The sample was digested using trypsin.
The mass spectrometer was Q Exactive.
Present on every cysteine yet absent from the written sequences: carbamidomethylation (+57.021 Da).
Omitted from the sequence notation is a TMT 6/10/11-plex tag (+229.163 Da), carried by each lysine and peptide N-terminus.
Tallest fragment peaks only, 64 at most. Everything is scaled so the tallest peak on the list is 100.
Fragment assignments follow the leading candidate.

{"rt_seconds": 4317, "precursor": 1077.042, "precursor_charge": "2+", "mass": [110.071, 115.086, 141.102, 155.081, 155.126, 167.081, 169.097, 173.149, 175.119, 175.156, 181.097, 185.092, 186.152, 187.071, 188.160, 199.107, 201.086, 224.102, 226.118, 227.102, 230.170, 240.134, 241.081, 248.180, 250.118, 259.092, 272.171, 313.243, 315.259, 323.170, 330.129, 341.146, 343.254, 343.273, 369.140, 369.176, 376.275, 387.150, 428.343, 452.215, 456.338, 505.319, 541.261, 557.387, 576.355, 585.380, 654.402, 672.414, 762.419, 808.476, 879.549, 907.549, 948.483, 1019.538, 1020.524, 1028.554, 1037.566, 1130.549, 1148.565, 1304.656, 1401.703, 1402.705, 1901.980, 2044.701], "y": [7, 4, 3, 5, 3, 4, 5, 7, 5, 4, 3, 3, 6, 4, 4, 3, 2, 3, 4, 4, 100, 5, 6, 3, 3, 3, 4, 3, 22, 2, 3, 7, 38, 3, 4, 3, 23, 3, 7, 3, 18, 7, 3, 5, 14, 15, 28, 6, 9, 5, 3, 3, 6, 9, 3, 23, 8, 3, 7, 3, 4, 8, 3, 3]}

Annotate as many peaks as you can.
376.275 is y1 +K, 505.319 is y2 +E, 576.355 is y3 +A, 762.419 is y5 +GE, 948.483 is y7 +GE, 1148.565 is y9 +EA, 1304.656 is y11 +GV, 1401.703 is y12 +P, 343.254 is b1 +L, 456.338 is b2 +L, 585.380 is b3 +E, 1130.549 is y9-H2O, 654.402 is b4-H3PO4, 808.476 is b6-H3PO4, 907.549 is b7-H3PO4, 315.259 is a1, 428.343 is a2, 557.387 is a3, 155.081 is PG internal, 187.071 is GE internal, 201.086 is EA internal, 330.129 is EAE internal, 387.150 is EAGE internal, 230.170 is whole tag

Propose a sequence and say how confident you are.
LLES(ph)PGVEAGEGEAEK - firm, 99%

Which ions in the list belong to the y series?
y1, y2, y3, y5, y7, y9, y11 and y12.

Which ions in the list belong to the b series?
b1, b2 and b3.

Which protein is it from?
Phostensin (PPP1R18, Q6NYC8), residues 365 to 380.